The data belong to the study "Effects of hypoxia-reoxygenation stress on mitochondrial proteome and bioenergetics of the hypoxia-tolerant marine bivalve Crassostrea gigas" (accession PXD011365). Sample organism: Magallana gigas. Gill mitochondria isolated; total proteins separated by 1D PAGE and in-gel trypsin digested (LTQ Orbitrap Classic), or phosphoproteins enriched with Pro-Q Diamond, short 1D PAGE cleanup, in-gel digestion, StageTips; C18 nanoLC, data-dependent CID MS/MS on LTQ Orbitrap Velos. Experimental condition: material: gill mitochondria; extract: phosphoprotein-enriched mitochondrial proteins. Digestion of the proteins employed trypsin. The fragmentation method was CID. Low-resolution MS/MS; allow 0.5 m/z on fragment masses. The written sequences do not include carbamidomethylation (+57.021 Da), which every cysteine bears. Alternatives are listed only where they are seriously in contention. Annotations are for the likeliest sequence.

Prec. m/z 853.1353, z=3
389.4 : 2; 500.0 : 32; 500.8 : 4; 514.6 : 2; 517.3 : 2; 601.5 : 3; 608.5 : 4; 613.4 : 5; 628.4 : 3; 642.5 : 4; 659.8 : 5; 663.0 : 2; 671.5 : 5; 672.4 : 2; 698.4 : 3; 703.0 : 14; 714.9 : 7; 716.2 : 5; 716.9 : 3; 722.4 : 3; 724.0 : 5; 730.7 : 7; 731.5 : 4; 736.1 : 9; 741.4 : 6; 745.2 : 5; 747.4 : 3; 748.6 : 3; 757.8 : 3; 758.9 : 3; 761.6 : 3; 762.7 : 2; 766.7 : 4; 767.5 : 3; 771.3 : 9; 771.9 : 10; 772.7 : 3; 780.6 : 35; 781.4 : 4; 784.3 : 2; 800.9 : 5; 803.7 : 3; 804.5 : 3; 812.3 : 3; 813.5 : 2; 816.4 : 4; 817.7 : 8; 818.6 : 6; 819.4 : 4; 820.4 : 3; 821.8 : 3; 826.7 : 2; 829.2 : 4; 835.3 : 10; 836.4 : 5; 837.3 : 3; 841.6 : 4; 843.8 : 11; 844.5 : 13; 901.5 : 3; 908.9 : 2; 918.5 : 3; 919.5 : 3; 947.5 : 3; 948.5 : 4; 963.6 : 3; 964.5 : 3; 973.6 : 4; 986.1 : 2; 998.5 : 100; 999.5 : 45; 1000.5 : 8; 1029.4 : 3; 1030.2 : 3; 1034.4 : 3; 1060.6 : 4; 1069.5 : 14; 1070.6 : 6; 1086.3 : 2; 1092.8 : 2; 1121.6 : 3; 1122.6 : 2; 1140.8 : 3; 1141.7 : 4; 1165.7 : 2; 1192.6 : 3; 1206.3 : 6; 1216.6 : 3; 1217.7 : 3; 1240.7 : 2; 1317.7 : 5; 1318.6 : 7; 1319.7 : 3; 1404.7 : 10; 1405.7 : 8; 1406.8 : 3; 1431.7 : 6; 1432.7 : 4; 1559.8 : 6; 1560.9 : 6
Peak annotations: y7 804.5; y8 901.5; y9 998.5; y9²⁺ 500.0; y10 1069.5; y11 1216.6; y12 1317.7; y17²⁺ 908.9; b6 613.4; b7 741.4; b11 1141.7; b12 1240.7; b15 1559.8; b15²⁺ 780.6; b14-H2O²⁺ 736.1; b15-H2O²⁺ or y22-H2O³⁺ 771.3; y9+i 999.5; y10+i 1070.6; y11+i 1217.7; b15+i 1560.9
Ranked matches: {"VETGIIKPGM[+15.9949]VVTFAPPNITTEVK": 0.98}
Molecular formula: C116H193N27O35S | Precursor mass error: -1.3 ppm | Order not fixed by the main ion series: V1-I6, P8-V11, N18-K24